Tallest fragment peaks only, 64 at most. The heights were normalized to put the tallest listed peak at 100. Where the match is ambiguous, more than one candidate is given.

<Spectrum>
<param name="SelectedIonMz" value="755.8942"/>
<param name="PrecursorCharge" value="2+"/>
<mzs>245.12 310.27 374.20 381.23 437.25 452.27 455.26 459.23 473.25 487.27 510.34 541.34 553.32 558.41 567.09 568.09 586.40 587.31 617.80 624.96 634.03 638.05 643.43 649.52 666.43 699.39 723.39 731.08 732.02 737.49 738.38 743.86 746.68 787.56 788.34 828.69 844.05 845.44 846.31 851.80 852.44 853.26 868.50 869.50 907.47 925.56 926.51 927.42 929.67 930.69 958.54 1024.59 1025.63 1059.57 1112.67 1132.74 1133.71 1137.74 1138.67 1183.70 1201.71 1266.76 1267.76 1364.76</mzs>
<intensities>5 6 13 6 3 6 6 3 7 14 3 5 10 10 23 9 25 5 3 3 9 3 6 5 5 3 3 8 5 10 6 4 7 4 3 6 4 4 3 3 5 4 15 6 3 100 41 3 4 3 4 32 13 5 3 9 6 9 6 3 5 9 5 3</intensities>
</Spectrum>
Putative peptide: LMELVGDSLTAAYK
Conf.: very high, 99%
Precursor error: -0.7 ppm; Share of listed intensity explained: 70%; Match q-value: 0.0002; Order not fixed by the main ion series: D7-S8
Peak assignments: 245.12 = b2, 310.27 = y2, 374.20 = b3, 381.23 = y3, 452.27 = y4, 459.23 = a4, 487.27 = b4, 553.32 = y5, 558.41 = a5, 586.40 = b5, 587.31 = b5 isotope, 634.03 = y12 2+, 643.43 = b6, 666.43 = y6, 699.39 = y13 2+, 845.44 = b8, 868.50 = y8, 869.50 = y8 isotope, 907.47 = y9-H2O, 925.56 = y9, 926.51 = y9 isotope, 958.54 = b9, 1024.59 = y10, 1025.63 = y10 isotope, 1059.57 = b10, 1112.67 = b11-H2O, 1137.74 = y11, 1138.67 = y11 isotope, 1183.70 = b12-H2O, 1201.71 = b12, 1266.76 = y12, 1267.76 = y12 isotope, 1364.76 = b13

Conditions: The sample was obtained from Chlamydomonas reinhardtii. Co-fractionation mass spectrometry (CF-MS) of Chlamydomonas reinhardtii native protein extracts, used to find conserved plant protein complexes. Whole-organism extract of strain UTEX 90 was separated by size exclusion and by ion exchange chromatography. An attempted nuclear extract of the cell-wall-less strain UTEX 2337 was separated by size exclusion. Each fraction was analysed by LC-MS/MS. Recorded for this sample: run type: fraction series; strain: UTEX 2337 (cell wall-less); material: whole cells; extract: nuclear extract (CelLytic PN kit); method: size exclusion fractionation (BioSep-SEC-s4000), Orbitrap Fusion; fraction: 27. Protein cleavage by trypsin. The fragment scans are low resolution (about ±0.5 m/z).